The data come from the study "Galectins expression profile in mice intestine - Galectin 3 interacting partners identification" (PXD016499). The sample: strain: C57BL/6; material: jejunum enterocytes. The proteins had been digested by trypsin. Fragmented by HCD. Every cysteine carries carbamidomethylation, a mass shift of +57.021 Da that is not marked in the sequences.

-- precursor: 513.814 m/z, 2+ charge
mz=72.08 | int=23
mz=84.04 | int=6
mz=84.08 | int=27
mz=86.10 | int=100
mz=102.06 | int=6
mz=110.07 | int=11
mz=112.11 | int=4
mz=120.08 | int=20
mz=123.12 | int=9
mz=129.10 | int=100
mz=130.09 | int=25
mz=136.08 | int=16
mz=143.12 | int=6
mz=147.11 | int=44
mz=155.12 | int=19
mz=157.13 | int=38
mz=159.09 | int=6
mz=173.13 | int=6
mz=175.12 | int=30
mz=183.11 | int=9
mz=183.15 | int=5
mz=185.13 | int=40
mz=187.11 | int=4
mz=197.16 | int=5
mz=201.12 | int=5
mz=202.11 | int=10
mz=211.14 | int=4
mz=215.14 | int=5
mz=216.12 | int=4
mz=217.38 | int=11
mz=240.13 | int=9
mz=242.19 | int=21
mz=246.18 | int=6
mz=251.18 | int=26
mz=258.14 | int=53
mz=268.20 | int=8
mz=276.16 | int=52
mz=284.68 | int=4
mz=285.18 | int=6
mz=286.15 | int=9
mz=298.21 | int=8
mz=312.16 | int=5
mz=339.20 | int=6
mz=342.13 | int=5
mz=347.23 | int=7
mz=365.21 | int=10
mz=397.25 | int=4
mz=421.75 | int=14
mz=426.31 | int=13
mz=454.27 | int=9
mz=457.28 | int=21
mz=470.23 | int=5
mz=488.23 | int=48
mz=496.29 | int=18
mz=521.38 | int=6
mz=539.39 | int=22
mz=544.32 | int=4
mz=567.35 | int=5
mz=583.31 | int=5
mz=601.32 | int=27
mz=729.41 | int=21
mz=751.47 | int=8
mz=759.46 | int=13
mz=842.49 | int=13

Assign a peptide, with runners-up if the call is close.
LAIKLPDEK (high)

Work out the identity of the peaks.
147.11 (y1), 276.16 (y2), 488.23 (y4), 601.32 (y5), 729.41 (y6), 365.21 (y6(2+)), 842.49 (y7), 421.75 (y7(2+)), 185.13 (b2), 298.21 (b3), 426.31 (b4), 539.39 (b5), 751.47 (b7), 129.10 (y1-H2O), 130.09 (y1-NH3), 258.14 (y2-H2O), 470.23 (y4-H2O), 583.31 (y5-H2O), 521.38 (b5-H2O), 157.13 (a2), 183.15 (internal LP-CO), 211.14 (internal LP), 242.19 (internal IK), 342.13 (internal PDE), 454.27 (internal KLPD), 84.04 (Imm-E-H2O), 84.08 (Imm-K-NH3), 86.10 (Imm-L/I), 102.06 (Imm-E)

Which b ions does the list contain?
b2, b3, b4, b5 and b7.